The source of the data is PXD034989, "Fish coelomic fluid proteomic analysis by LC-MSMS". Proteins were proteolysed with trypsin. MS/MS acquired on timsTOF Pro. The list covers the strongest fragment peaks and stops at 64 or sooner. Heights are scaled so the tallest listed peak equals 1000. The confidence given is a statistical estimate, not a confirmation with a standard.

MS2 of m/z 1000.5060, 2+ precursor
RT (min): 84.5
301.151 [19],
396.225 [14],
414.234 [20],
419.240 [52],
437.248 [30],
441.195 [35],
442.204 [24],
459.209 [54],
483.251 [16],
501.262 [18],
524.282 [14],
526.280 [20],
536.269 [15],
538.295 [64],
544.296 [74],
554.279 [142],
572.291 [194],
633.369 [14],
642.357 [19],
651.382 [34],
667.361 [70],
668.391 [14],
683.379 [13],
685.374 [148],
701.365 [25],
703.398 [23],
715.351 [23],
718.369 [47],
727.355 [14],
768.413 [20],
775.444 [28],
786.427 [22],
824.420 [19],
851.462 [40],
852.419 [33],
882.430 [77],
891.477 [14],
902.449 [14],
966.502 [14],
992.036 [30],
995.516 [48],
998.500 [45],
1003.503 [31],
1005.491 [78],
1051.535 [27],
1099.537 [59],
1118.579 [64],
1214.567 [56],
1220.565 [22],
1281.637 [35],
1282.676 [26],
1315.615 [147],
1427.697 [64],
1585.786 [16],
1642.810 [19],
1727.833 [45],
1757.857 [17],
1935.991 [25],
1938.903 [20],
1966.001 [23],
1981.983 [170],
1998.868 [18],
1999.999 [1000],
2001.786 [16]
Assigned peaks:
mz,ion
572.291,b5
685.374,b6
1315.615,y11
554.279,b5-18
544.296,a5
667.361,b6-18
538.295,y4
1099.537,y9
1214.567,y10
459.209,b4
419.240,y3-18
998.500,y8
851.462,y7
441.195,b4-18
651.382,y5
437.248,y3
1220.565,b11
786.427,b7
768.413,b7-18
1757.857,y15
633.369,y5-18
Call: ELDTLITDTM[Oxidation]AELTVYR
Reliability: fairly high
Formula: C86H142N20O32S
Monoisotopic mass: 1998.9820 Da
Mass error: +7.7 ppm
Intensity explained: 37%
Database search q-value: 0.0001
Source protein: Apolipoprotein E (apoe, A0A8K9XM43)
Residues: 77-93